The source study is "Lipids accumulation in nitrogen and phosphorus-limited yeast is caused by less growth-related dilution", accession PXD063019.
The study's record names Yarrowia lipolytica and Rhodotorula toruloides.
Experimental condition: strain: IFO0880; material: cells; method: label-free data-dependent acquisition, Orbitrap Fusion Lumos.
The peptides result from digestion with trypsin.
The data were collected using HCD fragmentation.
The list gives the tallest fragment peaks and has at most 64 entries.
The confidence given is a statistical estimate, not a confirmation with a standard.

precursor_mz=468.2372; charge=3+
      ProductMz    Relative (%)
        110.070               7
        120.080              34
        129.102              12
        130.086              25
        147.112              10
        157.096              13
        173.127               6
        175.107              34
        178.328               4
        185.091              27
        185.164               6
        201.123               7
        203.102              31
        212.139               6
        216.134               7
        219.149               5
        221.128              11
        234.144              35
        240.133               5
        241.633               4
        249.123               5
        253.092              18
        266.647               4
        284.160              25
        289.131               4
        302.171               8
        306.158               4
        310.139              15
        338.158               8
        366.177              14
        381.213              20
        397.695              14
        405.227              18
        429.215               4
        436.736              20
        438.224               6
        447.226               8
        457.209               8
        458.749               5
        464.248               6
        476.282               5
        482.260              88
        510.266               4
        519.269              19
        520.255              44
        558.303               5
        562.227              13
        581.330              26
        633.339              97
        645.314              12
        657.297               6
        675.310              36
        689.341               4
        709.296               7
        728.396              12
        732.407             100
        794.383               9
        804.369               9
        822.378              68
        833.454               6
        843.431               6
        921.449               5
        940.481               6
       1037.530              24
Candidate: LDHPPDFVTFSK (confidence 99%)
Mods: none
Elemental formula: C66H95N15O19
Calculated mass: 1401.6929 Da
Precursor mass error: -2.2 ppm
Backbone bonds with an ion: 10 of 11
Observed mass: 1401.690 Da
Fragment assignments:
| m/z | ion |
|---|---|
| 147.112 | y1 |
| 234.144 | y2 |
| 381.213 | y3 |
| 482.260 | y4 |
| 241.633 | y4++ |
| 581.330 | y5 |
| 728.396 | y6 |
| 843.431 | y7 |
| 940.481 | y8 |
| 1037.530 | y9 |
| 519.269 | y9++ |
| 645.314 | y11++ |
| 366.177 | b3 |
| 675.310 | b6 |
| 338.158 | b6++ |
| 822.378 | b7 |
| 921.449 | b8 |
| 129.102 | y1-H2O |
| 130.086 | y1-NH3 |
| 216.134 | y2-H2O |
| 464.248 | y4-H2O |
| 510.266 | y9-H2O++ |
| 657.297 | b6-H2O |
| 804.369 | b7-H2O |
| 201.123 | a2 |
| 794.383 | a7 |
| 221.128 | internal-TF-CO |
| 249.123 | internal-TF |
| 253.092 | internal-DH |
| 310.139 | internal-PPD |
| 457.209 | internal-PPDF |
| 110.070 | imm. H |
| 120.080 | imm. F |
Likely also present: TTVLDVMR/2 at m/z 467.75, with b2 203.102, b3 302.171, y2 306.158, y3 405.227, y4 520.255, y5 633.339, y6 732.407, y7 833.454